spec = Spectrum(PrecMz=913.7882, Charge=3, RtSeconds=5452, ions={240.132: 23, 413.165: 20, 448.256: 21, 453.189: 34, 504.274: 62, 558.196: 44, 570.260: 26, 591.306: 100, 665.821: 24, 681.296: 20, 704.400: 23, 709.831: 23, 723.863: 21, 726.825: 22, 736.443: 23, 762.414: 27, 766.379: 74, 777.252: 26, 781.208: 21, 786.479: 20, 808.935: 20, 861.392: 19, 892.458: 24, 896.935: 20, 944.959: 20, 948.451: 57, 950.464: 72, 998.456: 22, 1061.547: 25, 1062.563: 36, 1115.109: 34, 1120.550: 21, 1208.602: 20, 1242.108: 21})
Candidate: FSLAHASEFDELLAFLDELSELSR
Confidence: highly likely
Not ruled out: none
Modified residues: none | Chemical formula: C124H187N29O41 | Error: -0.4 ppm | Bonds covered: 6 of 23 | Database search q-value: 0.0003
Marked peaks: 591.306 [y5+], 766.379 [b14++], 504.274 [y4+], 948.451 [y8+], 1061.547 [y9+], 704.400 [y6+], 1208.602 [y10+], 944.959 [b17-H2O++], 808.935 [y14-H2O++]

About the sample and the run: This sample is of Arabidopsis thaliana origin. Digestion: trypsin. The peptides were measured on maXis.